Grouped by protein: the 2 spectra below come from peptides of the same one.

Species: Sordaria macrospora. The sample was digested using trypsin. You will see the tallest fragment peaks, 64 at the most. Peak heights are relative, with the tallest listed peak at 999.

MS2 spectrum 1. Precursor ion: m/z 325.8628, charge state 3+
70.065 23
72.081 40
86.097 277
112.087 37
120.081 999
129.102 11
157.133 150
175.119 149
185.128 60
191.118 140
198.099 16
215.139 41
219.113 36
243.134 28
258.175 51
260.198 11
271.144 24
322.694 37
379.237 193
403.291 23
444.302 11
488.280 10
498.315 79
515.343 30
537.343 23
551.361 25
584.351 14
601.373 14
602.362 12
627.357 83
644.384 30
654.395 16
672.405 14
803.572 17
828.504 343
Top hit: FALEALRR
How sure: 0.99
Also possible: -
Peak labels:
86.097  immonium L/I
112.087  immonium R-NH3
120.081  immonium F
157.133  int. AL-CO
175.119  y1
185.128  int. AL
191.118  a2
215.139  int. LE-CO
219.113  b2
243.134  int. LE
258.175  y4^2
322.694  y5^2
379.237  y6^2
444.302  y3
498.315  y4-NH3
515.343  y4
627.357  b6-H2O
644.384  y5
828.504  y7

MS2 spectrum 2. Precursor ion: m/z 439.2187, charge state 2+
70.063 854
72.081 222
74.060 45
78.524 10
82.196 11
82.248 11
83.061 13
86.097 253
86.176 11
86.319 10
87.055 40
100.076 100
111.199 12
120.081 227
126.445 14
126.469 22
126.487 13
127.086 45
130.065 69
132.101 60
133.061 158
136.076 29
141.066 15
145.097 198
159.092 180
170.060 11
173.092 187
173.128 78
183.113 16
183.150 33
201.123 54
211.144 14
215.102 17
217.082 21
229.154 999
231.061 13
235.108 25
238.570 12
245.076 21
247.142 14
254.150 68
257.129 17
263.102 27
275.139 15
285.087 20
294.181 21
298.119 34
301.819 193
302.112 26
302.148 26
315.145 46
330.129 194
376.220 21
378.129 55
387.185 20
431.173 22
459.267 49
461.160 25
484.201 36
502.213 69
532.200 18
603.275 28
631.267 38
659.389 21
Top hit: ATVDDFPL
How sure: 0.98
Also possible: -
Peak labels:
70.063  immonium P
72.081  immonium V
74.060  immonium T
86.097  immonium L/I
120.081  immonium F
132.101  y1
145.097  a2
173.092  b2
173.128  int. TV-CO
183.113  int. TV-H2O
201.123  int. TV
211.144  y2-H2O
215.102  int. VD
229.154  y2
231.061  int. DD
235.108  int. DF-CO
254.150  b3-H2O
263.102  int. DF
330.129  int. VDD
376.220  y3
378.129  int. DDF
387.185  b4
431.173  int. TVDD
484.201  b5-H2O
502.213  b5
631.267  b6-H2O

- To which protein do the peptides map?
  Uncharacterized protein (SMACR_05514, A0A8S8ZXK1).

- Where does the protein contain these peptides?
  ATVDDFPL (41-48), FALEALRR (147-154).

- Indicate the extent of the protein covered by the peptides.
  Coverage = 16/221 residues = 7%.